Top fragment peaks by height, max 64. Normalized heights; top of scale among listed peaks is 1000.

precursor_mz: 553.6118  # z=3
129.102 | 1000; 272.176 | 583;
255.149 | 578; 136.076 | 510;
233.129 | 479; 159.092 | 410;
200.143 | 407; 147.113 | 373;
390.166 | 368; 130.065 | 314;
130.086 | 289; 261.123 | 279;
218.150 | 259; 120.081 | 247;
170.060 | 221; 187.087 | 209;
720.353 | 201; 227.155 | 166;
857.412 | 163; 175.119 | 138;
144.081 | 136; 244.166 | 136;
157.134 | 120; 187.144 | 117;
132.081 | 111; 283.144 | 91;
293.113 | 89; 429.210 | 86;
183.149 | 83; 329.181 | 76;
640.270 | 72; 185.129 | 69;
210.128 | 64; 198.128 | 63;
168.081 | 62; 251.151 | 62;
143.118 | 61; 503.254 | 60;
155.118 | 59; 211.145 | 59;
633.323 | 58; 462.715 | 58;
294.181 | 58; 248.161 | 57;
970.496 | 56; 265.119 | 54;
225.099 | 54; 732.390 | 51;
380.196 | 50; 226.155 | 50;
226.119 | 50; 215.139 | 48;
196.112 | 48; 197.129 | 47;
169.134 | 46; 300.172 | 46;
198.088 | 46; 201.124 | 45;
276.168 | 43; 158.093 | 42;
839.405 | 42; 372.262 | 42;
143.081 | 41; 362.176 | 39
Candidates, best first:
- WLPYEIHSNTAEAK (confidence 0.99)
Chemical formula: C76H111N19O23
Calculated monoisotopic mass: 1657.8100 Da
Intensity explained: 47%
Bond coverage: 7 of 13
Protein match: Uncharacterized protein (TDE_2565, Q73K00)
Protein positions: 201-214
Species: Treponema denticola
Neutral mass: 1657.814 Da
Order taken from the database: W1-L2, P3-E5, N9-E12
Peak annotations: 129.102 y1-H2O, 130.086 y1-NH3, 136.076 immonium Y, 147.113 y1, 159.092 immonium W, 201.124 y2-NH3, 218.150 y2, 272.176 a2, 300.172 b2, 329.181 y3-H2O, 380.196 internal EIH, 390.166 internal PYE, 429.210 y8²⁺, 503.254 internal LPYE, 633.323 y6, 720.353 y7, 839.405 y8-H2O, 857.412 y8, 970.496 y9

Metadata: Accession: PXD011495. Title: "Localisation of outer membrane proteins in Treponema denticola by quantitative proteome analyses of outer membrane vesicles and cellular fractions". The sample comes from Treponema denticola ATCC 35405. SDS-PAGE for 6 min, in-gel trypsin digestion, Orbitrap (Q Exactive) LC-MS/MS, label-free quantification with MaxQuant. Conditions of this sample: strain: ATCC 35405. Peptides were produced with trypsin as the protease. Instrument and fragmentation method: Q Exactive, HCD.